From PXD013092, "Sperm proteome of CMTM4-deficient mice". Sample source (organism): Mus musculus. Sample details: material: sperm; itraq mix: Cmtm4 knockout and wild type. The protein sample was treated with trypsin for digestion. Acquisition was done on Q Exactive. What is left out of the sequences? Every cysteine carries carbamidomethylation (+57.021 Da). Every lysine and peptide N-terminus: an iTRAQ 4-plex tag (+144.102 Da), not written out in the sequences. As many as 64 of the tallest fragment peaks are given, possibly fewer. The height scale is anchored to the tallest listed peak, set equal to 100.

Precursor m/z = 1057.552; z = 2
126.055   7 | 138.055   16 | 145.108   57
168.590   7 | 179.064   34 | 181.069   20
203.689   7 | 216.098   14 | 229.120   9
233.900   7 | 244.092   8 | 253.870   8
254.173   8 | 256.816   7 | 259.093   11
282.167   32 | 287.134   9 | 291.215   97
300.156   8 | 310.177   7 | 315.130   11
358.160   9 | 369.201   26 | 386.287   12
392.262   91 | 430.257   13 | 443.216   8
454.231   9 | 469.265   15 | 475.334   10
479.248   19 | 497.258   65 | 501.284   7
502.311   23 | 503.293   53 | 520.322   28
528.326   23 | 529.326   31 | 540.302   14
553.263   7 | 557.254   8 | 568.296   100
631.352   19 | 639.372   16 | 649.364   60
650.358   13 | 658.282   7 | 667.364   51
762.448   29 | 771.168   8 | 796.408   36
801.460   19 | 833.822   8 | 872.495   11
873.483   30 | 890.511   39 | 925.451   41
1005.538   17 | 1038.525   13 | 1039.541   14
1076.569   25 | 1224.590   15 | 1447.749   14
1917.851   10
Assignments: 568.296: b(4), 291.215: y(1), 392.262: y(2), 497.258: b(3), 649.364: y(4), 145.108: whole tag, 503.293: y(3)-NH3, 667.364: b(5), 925.451: b(7), 890.511: y(6), 796.408: b(6), 282.167: b(1), 873.483: y(6)-NH3, 762.448: y(5), 520.322: y(3), 369.201: b(2), 1076.569: y(8), 502.311: y(3)-H2O, 479.248: b(3)-H2O, 631.352: y(4)-H2O, 1005.538: y(7), 639.372: a(5), 1224.590: b(10), 469.265: a(3), 540.302: a(4), 1447.749: y(11), 216.098: int(SQ), 1038.525: b(8), 259.093: int(EE), 315.130: int(ADQ), 872.495: y(6)-H2O, 287.134: int(SQA), 229.120: int(VE), 358.160: int(VEE), 254.173: a(1), 300.156: int(AVE), 443.216: int(EELA), 244.092: int(DQ)
Best hit: HSQAVEELADQLEQTK
Probability correct: 99%
Mods: only the fixed ones
Elemental formula: C84[13C]6H148N24[15N]2O32
Theoretical neutral mass: 2113.0895 Da
Explained intensity: 78%
Backbone bonds with an ion: 15 of 15
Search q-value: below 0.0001
Species: Mus musculus